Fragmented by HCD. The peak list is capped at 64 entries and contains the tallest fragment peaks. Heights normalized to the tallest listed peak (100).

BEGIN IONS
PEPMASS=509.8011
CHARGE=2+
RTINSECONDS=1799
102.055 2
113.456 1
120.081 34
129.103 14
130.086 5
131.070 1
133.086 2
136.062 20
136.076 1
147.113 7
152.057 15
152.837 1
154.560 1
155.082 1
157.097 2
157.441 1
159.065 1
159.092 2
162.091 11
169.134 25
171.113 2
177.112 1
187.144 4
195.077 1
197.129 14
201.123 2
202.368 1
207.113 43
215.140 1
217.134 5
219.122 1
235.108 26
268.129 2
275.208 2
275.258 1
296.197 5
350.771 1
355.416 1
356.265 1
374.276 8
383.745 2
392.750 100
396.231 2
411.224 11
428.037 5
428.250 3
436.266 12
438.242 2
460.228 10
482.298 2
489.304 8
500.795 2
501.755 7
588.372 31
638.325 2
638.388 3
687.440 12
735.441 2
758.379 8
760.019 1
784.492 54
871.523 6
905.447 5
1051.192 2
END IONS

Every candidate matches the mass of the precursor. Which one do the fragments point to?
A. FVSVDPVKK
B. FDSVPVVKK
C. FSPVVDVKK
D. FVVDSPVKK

C. Matched b and y ions per candidate: 5 for A, 5 for B, 11 for C and 5 for D.

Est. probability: 0.99
Ion assignments:
147.11: y1
275.21: y2
374.28: y3
489.30: y4
588.37: y5
687.44: y6
784.49: y7
392.75: y7(2+)
871.52: y8
436.27: y8(2+)
235.11: b2
129.10: y1-H2O
130.09: y1-NH3
356.27: y3-H2O
383.75: y7-H2O(2+)
207.11: a2
500.80: precursor-H2O(2+)
169.13: int PV-CO
197.13: int PV
296.20: int PVV
411.22: int PVVD
638.39: int PVVDVK
120.08: imm. F